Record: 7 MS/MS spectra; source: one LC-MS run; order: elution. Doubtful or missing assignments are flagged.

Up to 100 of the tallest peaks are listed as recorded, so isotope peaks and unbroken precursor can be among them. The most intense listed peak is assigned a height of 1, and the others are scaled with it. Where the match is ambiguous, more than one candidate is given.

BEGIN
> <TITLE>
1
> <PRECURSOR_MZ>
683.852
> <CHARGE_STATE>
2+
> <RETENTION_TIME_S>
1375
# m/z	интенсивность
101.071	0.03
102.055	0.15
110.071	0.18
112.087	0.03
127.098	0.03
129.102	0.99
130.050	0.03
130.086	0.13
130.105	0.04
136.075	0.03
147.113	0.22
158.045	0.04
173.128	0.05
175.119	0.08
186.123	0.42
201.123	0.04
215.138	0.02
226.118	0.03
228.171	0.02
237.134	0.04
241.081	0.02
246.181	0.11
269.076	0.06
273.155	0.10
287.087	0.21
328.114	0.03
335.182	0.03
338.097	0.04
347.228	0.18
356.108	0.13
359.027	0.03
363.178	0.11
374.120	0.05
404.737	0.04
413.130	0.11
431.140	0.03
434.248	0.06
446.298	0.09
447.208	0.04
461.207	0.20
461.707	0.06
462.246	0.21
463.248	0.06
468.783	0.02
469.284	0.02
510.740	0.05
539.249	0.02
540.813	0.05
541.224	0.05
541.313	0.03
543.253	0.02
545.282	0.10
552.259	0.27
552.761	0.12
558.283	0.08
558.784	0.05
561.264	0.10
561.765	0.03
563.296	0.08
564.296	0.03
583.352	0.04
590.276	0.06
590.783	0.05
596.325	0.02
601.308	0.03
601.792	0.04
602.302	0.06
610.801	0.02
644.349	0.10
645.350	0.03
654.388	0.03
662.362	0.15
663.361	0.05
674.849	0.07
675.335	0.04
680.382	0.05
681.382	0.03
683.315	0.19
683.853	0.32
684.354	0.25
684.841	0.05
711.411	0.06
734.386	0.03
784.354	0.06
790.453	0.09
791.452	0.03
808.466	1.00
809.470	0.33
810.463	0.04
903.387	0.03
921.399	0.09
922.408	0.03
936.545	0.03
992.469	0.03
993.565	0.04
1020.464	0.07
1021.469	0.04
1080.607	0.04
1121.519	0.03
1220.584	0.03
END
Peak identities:
102.055,immonium E
110.071,immonium H
129.102,y1-H2O
130.050,a1
130.086,y1-NH3
130.105,y1-H2O+i
147.113,y1
158.045,b1
173.128,internal VT-CO
186.123,internal GK
201.123,internal VT
226.118,internal PGA
228.171,y2-H2O
237.134,internal HV
246.181,y2
269.076,b2-H2O
273.155,internal SGK
287.087,b2
347.228,y3
356.108,b3-H2O
363.178,internal PGAH
374.120,b3
404.737,y8(2+)
413.130,b4-H2O
431.140,b4
446.298,y4
461.207,b9(2+)
461.707,b9(2+)+i
462.246,internal PGAHV
463.248,internal PGAHV+i
468.783,y9(2+)
469.284,y9(2+)+i
510.740,b10(2+)
540.813,y11(2+)
541.224,b5-H2O
541.313,y11(2+)+i
552.259,b11-H2O(2+)
552.761,b11-H2O(2+)+i
561.264,b11(2+)
561.765,b11(2+)+i
563.296,internal PGAHVT
564.296,internal PGAHVT+i
583.352,y5
596.325,y12-H2O(2+)
601.792,b12-H2O(2+)
610.801,b12(2+)
654.388,y6
674.849,p-H2O(2+)
675.335,p-NH3(2+)
683.853,p(2+)
684.354,p(2+)+i
711.411,y7
784.354,b8
790.453,y8-H2O
791.452,y8-H2O+i
808.466,y8
809.470,y8+i
903.387,b9-H2O
921.399,b9
922.408,b9+i
936.545,y9
993.565,y10
1020.464,b10
1021.469,b10+i
1080.607,y11
1121.519,b11
1220.584,b12
What it could be:
#1 [+27.9949]-EESGKPGAHVTVK	fairly high
Formula: C58H95N17O21
Matched intensity: 82%
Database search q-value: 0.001
Source protein: Heterogeneous nuclear ribonucleoproteins A2/B1 (HNRNPA2B1, P22626)
Measured neutral mass: 1365.689 Da
Residues whose order the peaks leave open: none

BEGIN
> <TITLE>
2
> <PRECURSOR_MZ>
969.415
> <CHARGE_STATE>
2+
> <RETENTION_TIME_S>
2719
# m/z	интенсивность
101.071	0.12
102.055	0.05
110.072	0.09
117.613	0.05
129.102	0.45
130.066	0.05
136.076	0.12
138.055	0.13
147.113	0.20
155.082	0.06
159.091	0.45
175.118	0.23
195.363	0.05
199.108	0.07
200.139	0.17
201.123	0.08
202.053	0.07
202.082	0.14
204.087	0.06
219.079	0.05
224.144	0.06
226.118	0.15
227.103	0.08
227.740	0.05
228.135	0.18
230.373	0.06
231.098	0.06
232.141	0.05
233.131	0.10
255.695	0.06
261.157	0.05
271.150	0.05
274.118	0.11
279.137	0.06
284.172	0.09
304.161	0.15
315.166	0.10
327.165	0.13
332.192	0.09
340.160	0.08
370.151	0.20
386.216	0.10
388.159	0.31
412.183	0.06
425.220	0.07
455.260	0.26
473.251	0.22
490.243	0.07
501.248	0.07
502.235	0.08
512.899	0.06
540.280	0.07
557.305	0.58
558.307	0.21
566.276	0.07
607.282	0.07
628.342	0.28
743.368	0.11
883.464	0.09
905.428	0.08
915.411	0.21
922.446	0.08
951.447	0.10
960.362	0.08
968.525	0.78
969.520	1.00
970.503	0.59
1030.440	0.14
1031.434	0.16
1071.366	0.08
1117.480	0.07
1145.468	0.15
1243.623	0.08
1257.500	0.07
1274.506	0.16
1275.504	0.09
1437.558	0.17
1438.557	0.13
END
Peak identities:
101.071,immonium Q
102.055,immonium E
129.102,y1-H2O
136.076,immonium Y
147.113,y1
159.091,immonium W
200.139,y2-H2O
201.123,y2-NH3
202.082,internal SN
226.118,internal PQ
228.135,internal NI
274.118,b2
315.166,y3-NH3
332.192,y3
340.160,internal PQN
370.151,b3-H2O
388.159,b3
412.183,internal DAPQ
473.251,a4
501.248,b4
540.280,y5-NH3
557.305,y5
558.307,y5+i
628.342,y6
743.368,y7
915.411,y9
1030.440,y10
1145.468,y11
1257.500,y12-NH3
1274.506,y12
1275.504,y12+i
1437.558,y13
1438.557,y13+i
What it could be:
#1 WSNIYEDN[+0.9840]GDDAPQNAK	high
Formula: C82H116N22O33
Matched intensity: 49%
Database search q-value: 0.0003
Source protein: UPF0690 protein C1orf52 (C1orf52, Q8N6N3)
Measured neutral mass: 1936.815 Da
Residues whose order the peaks leave open: W1-S2, G9-D10, P13-Q14, N15-A16

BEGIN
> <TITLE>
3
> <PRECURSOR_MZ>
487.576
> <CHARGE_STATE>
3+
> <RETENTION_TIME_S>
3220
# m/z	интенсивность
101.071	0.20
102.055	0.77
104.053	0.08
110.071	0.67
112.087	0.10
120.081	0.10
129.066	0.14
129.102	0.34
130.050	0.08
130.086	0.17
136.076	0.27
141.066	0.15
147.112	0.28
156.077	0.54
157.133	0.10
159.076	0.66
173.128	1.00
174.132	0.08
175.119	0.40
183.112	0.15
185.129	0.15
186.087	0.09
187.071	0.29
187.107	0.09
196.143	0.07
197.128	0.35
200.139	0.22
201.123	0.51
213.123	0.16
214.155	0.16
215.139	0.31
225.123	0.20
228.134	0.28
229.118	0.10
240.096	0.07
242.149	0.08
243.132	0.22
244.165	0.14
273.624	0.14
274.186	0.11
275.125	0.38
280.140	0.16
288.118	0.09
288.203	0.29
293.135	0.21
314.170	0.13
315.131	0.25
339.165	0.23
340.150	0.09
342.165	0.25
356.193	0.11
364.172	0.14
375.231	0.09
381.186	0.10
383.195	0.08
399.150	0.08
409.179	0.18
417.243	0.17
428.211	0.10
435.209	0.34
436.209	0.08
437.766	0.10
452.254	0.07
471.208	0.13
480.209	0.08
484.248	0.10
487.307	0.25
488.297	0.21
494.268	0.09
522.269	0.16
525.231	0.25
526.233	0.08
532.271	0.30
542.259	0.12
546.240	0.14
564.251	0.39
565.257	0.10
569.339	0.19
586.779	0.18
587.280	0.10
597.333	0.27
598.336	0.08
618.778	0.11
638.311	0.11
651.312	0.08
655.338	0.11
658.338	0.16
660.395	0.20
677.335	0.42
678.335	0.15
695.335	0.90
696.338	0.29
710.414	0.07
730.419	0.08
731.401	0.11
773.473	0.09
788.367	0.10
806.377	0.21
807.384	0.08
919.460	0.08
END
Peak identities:
101.071,immonium Q
102.055,immonium E
110.071,immonium H
156.077,y1
159.076,a2
187.071,b2
273.624,y5-H2O(2+)
275.125,y2-H2O
280.140,internal AAH
293.135,y2
314.170,internal LEA
315.131,b3
356.193,internal QLN
364.172,y3
428.211,b4
435.209,y4
436.209,y4+i
525.231,b5-NH3
526.233,b5-NH3+i
542.259,b5
546.240,y5-H2O
564.251,y5
565.257,y5+i
638.311,b6-NH3
655.338,b6
677.335,y6
678.335,y6+i
788.367,y7-H2O
806.377,y7
807.384,y7+i
919.460,y8
What it could be:
#1 N[+0.9840]AQLNIELEAAHH	high
Formula: C62H97N19O22
Matched intensity: 37%
Source protein: Nicotinamide phosphoribosyltransferase (NAMPT, P43490)
Measured neutral mass: 1459.706 Da
Residues whose order the peaks leave open: N1-A2

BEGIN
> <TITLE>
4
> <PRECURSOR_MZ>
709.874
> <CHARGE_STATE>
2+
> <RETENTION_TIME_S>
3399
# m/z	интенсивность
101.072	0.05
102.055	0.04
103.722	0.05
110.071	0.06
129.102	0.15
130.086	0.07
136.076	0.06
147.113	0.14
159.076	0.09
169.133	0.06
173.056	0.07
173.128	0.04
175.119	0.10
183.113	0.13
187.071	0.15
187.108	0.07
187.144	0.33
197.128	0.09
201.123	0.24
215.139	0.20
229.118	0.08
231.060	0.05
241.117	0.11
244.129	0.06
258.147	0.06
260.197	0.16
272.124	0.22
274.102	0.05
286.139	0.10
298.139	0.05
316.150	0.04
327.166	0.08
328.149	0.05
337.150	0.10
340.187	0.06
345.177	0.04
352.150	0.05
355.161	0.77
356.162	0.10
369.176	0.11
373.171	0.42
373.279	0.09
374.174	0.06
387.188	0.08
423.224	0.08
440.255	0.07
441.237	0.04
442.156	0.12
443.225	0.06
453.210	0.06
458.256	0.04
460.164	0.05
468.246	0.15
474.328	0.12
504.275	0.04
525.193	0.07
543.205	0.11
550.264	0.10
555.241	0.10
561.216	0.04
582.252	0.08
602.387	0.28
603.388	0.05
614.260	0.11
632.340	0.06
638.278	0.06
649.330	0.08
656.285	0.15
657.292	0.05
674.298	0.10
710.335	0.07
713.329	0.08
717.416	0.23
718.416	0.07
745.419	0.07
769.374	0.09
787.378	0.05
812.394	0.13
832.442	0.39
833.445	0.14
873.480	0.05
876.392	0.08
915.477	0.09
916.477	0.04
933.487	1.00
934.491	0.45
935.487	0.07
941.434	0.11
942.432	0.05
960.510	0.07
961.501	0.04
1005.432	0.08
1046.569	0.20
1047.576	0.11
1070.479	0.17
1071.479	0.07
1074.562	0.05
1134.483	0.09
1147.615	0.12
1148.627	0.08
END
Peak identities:
129.102,y1-H2O
130.086,y1-NH3
147.113,y1
173.056,b2
173.128,internal VT-CO
183.113,internal VT-H2O
187.144,internal TI-CO
197.128,internal TI-H2O
201.123,internal VT
215.139,internal TI
231.060,internal N[+0.9840]D
244.129,a3
260.197,y2
272.124,b3
298.139,internal DVT-H2O
316.150,internal DVT
345.177,a4
355.161,b4-H2O
356.162,b4-H2O+i
373.171,b4
373.279,y3
374.174,b4+i
468.246,b5-H2O
474.328,y4
602.387,y6
603.388,y6+i
717.416,y7
718.416,y7+i
832.442,y8
833.445,y8+i
915.477,y9-H2O
916.477,y9-H2O+i
933.487,y9
934.491,y9+i
935.487,y9+2i
1046.569,y10
1047.576,y10+i
1147.615,y11
1148.627,y11+i
What it could be:
#1 GDVTITN[+0.9840]DGATILK	high
Formula: C60H103N15O24
Matched intensity: 60%
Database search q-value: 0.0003
Measured neutral mass: 1417.733 Da
Residues whose order the peaks leave open: G1-D2, G9-A10

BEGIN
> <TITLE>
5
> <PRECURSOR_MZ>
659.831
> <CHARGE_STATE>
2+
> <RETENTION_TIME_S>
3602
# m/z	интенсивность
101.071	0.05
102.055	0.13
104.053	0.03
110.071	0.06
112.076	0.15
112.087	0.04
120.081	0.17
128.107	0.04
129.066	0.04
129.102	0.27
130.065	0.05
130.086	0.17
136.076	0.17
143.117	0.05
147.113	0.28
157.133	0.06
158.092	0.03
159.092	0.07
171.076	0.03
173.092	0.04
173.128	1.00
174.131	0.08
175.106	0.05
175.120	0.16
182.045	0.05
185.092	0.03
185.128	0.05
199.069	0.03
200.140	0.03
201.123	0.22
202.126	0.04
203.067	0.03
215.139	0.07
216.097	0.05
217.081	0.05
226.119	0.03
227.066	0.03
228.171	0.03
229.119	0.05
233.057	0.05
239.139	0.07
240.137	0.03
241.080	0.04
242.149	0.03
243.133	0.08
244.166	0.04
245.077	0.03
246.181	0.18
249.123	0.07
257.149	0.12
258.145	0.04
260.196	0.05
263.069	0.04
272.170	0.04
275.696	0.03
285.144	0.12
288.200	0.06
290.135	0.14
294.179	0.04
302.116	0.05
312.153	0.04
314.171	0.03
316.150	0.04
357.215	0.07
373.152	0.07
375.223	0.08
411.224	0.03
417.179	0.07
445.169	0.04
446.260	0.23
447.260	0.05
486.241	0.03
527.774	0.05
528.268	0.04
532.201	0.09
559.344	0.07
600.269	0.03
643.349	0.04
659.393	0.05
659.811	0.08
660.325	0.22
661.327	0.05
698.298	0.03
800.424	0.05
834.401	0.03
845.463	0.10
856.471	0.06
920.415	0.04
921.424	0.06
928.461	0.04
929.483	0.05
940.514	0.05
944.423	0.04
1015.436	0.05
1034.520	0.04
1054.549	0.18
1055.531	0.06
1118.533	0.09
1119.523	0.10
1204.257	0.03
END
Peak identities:
102.055,immonium E
104.053,immonium M
129.102,y1-H2O
130.086,y1-NH3
147.113,y1
173.128,a2
174.131,a2+i
201.123,b2
202.126,b2+i
228.171,y2-H2O
246.181,y2
314.171,internal IAE
316.150,b3
357.215,y3-H2O
375.223,y3
411.224,internal D[-18.0106]SII
446.260,y4
447.260,y4+i
559.344,y5
856.471,y8
1118.533,y10
What it could be:
#1 SLDM[+15.9949]D[-18.0106]SIIAEVK	medium
#2 SLDM[+15.9949]DS[-18.0106]IIAEVK	very low
These differ only in where the modification sits.
Source protein: Keratin, type II cytoskeletal 8 (KRT8, P05787)
Measured neutral mass: 1317.647 Da

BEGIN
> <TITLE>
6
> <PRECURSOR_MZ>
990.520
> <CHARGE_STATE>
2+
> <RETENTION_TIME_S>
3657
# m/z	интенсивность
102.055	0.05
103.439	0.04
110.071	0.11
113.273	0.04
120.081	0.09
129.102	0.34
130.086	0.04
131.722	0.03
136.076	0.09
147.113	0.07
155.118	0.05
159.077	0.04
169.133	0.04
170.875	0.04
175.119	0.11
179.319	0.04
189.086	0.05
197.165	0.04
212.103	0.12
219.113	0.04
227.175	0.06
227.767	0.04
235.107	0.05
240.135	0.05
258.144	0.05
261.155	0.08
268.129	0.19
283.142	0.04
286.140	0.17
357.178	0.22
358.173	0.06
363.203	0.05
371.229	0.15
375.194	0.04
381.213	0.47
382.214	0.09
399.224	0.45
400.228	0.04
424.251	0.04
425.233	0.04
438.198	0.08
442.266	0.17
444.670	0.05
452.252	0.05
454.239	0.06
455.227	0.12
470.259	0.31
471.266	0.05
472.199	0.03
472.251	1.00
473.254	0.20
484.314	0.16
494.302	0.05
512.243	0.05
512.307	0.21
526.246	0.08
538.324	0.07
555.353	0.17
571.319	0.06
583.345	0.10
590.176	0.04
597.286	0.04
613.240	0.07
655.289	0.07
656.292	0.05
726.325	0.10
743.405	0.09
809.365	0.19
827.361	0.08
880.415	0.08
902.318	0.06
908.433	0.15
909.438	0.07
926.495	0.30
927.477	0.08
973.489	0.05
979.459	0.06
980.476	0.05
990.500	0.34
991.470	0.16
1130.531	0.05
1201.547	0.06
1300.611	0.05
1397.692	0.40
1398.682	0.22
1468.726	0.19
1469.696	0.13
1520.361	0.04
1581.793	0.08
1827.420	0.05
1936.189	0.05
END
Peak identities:
102.055,immonium E
129.102,y1-H2O
130.086,y1-NH3
147.113,y1
212.103,internal PN
227.175,internal LI
258.144,a2
261.155,y2
268.129,b2-H2O
286.140,b2
358.173,y3-NH3
371.229,a3
381.213,b3-H2O
382.214,b3-H2O+i
399.224,b3
400.228,b3+i
454.239,y4-H2O
455.227,y4-NH3
472.251,y4
473.254,y4+i
484.314,a4
494.302,b4-H2O
512.307,b4
555.353,a5
571.319,y5
583.345,b5
655.289,internal PVAEEE
656.292,internal PVAEEE+i
743.405,y7
1130.531,y10
1397.692,y13
1468.726,y14
What it could be:
#1 [+27.9949]-EKLIAPVAEEEATVPNNK	low
#2 EK[+27.9949]LIAPVAEEEATVPNNK	very low
These differ only in where the modification sits.
Source protein: L-lactate dehydrogenase B chain (LDHB, P07195)
Measured neutral mass: 1979.025 Da

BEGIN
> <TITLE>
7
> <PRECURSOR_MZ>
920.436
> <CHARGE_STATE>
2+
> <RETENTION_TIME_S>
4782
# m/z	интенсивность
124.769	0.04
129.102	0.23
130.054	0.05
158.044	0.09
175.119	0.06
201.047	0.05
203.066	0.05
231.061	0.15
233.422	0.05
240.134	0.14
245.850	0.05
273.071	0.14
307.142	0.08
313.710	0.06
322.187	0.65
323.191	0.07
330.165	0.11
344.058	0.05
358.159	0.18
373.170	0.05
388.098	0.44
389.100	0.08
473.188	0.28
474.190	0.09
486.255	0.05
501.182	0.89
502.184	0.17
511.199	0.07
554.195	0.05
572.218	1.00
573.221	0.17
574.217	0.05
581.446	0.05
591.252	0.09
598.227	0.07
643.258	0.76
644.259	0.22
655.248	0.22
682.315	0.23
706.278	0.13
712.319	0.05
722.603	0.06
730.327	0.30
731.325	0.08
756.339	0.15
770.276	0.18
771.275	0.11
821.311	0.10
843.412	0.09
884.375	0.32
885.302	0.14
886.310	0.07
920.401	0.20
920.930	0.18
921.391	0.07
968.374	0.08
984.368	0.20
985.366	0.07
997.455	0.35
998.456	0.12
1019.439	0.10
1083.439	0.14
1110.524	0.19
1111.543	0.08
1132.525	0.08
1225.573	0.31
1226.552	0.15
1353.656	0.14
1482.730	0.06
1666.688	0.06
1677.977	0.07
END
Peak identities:
175.119,y1
322.187,y2
323.191,y2+i
330.165,a3
358.159,b3
373.170,internal EKD
486.255,internal DLEK
682.315,y6
712.319,b6-H2O
730.327,b6
731.325,b6+i
843.412,b7
884.375,y8
997.455,y9
998.456,y9+i
1110.524,y10
1225.573,y11
1353.656,y12
1482.730,y13
What it could be:
#1 [+27.9949]-TDLEKDIISDTSGDFR	medium
Measured neutral mass: 1838.857 Da

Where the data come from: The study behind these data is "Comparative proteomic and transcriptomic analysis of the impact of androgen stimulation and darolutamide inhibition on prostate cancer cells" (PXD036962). Sample: Homo sapiens. Recorded for this sample: strain: VCaP; material: prostate cancer cell line. Cleaved with trypsin. Instrument: Q Exactive Plus (fragmentation by HCD).